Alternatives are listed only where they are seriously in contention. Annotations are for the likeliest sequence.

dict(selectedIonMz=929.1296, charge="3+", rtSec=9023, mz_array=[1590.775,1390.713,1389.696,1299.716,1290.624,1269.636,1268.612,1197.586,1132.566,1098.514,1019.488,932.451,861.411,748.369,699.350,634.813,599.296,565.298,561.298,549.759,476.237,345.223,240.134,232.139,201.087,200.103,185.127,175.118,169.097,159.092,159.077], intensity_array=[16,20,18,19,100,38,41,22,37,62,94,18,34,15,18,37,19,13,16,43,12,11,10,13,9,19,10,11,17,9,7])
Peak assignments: 175.12 y1 +R, 232.14 y2 +G, 345.22 y3 +I, 561.30 y5 +SE, 861.41 y8 +NGE, 932.45 y9 +A, 1019.49 y10 +S, 1132.57 y11 +I, 1290.62 y13 +GT, 1389.70 y14 +V, 1098.51 b11, 549.76 b11^2, 1197.59 b12 +V, 599.30 b12^2, 1268.61 b13 +A, 634.81 b13^2, 748.37 b15^2 +QV, 1269.64 y25-H2O^2, 565.30 b6-NH3, 476.24 b10-H2O^2, 159.08 int(AS), 200.10 int(AQ), 201.09 int(AE)
Best candidate: AASRPVNDSAEVAQVGTISANGESEIGR - 0.90
PTMs: none; Molecular formula: C113H189N37O45; Theoretical neutral mass: 2784.3638 Da; Precursor mass error: +1.1 ppm; Share of listed intensity explained: 85%; Backbone bonds with an ion: 13 of 27; Protein: Chaperonin GroEL (groEL, Q5LV15); Measured neutral mass: 2784.367 Da

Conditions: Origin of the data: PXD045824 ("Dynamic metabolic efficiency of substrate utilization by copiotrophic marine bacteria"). The study covers Alteromonas macleodii and Ruegeria pomeroyi DSS-3. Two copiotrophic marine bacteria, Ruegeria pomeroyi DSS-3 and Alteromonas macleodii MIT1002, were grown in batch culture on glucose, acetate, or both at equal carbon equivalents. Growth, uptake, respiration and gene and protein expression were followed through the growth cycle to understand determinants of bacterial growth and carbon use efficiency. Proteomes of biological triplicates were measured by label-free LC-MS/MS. Recorded for this sample: strain: DSS-3; material: cells; medium: acetate. The enzyme used for digestion was trypsin. The experiment used Orbitrap Fusion as its mass spectrometer.